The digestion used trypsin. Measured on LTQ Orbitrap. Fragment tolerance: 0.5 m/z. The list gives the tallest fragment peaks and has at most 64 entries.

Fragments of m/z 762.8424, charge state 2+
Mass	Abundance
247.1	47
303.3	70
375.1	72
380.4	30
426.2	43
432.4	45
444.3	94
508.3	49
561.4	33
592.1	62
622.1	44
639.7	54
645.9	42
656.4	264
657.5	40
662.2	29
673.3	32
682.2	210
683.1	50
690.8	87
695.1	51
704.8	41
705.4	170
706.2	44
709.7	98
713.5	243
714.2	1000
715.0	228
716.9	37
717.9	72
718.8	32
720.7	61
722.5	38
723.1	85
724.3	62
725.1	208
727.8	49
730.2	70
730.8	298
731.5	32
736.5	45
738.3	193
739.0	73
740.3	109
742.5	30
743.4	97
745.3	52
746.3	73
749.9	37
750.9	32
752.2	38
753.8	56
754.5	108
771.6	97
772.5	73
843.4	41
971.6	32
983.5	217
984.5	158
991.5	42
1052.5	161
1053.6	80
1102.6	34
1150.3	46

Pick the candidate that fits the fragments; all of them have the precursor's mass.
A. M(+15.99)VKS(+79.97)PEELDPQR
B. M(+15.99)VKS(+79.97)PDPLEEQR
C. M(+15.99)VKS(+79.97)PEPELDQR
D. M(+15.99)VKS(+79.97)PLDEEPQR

Candidate B.

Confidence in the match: 99%
Ions assigned: 303.3 y2, 432.4 y3, 561.4 y4, 771.6 y6, 983.5 y8, 247.1 b2, 1052.5 y9-H3PO4, 444.3 b4-H3PO4, 736.5 b6-H2O, 656.4 b6-H3PO4 or y5-H2O, 714.2 parent-H3PO4^2, 984.5 y8 iso1, 1053.6 y9-H3PO4 iso1